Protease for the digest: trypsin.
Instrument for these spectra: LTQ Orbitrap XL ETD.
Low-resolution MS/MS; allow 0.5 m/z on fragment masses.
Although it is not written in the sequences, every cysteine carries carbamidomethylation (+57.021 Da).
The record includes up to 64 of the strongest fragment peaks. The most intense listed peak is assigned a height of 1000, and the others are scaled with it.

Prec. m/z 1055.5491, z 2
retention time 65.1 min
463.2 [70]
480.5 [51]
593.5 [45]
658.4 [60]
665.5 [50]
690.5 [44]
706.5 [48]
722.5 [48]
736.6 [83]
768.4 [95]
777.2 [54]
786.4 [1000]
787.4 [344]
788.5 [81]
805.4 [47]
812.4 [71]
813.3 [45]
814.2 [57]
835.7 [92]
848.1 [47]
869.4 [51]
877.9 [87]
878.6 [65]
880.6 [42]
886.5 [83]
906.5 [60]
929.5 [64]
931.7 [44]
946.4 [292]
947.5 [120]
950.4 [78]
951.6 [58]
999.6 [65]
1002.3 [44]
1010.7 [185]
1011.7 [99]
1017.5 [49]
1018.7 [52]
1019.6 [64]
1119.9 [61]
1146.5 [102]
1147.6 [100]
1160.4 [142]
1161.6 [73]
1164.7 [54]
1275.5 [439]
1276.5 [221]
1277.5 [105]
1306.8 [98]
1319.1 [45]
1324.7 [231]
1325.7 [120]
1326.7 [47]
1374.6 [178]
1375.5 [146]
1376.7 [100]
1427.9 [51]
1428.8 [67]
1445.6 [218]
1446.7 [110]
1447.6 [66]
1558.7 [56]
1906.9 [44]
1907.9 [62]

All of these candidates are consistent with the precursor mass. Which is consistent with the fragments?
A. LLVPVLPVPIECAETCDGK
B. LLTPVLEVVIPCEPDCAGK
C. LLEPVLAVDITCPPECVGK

C, which is LLEPVLAVDITCPPECVGK. Matched b and y ion counts: 1 for A, 2 for B and 16 for C.

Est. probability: 0.99
Fragment annotation: y4 (463.2); b6 (665.5); b7 (736.6); y7-H2O (768.4); y7 (786.4); y7 iso1 (787.4); b8 (835.7); y16²⁺ (877.9); y8-NH3 (929.5); y8 (946.4); y8 iso1 (947.5); b9 (950.4); b11-H2O (1146.5); y10 (1160.4); y10 iso1 (1161.6); b11 (1164.7); y11 (1275.5); y11 iso1 (1276.5); b12-H2O (1306.8); b12 (1324.7); b12 iso1 (1325.7); y12 (1374.6); y12 iso1 (1375.5); y13 (1445.6); y13 iso1 (1446.7); y14 (1558.7); b17 (1906.9); b17 iso1 (1907.9)